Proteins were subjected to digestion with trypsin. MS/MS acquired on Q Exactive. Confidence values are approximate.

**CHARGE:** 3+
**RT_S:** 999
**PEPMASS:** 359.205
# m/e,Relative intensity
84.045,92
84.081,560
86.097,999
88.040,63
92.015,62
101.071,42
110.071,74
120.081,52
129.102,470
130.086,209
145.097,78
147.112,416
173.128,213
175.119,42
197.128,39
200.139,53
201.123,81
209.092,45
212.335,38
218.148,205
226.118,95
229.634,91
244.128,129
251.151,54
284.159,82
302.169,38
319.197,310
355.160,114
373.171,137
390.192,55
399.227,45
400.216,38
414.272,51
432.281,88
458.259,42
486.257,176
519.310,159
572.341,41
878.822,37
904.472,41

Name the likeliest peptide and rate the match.
DKEIASLTAK
Reliability: confident

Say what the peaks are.
147.112 [y1 +K] | 218.148 [y2 +A] | 319.197 [y3 +T] | 432.281 [y4 +L] | 519.310 [y5 +S] | 244.128 [b2 +DK] | 373.171 [b3 +E] | 486.257 [b4 +I] | 129.102 [y1-H2O] | 130.086 [y1-NH3] | 200.139 [y2-H2O] | 201.123 [y2-NH3] | 302.169 [y3-NH3] | 414.272 [y4-H2O] | 251.151 [y5-H2O^2] | 572.341 [y6-H2O] | 226.118 [b2-H2O] | 355.160 [b3-H2O] | 88.040 [a1] | 458.259 [a4] | 84.045 [imm E-H2O] | 84.081 [imm K-NH3] | 86.097 [imm L/I]

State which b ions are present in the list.
b2, b3 and b4.

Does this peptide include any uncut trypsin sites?
Total missed: 1 (after K2).

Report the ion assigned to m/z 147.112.
m/z 147.112 is identified as y1, representing the last residue (K), charge 1+.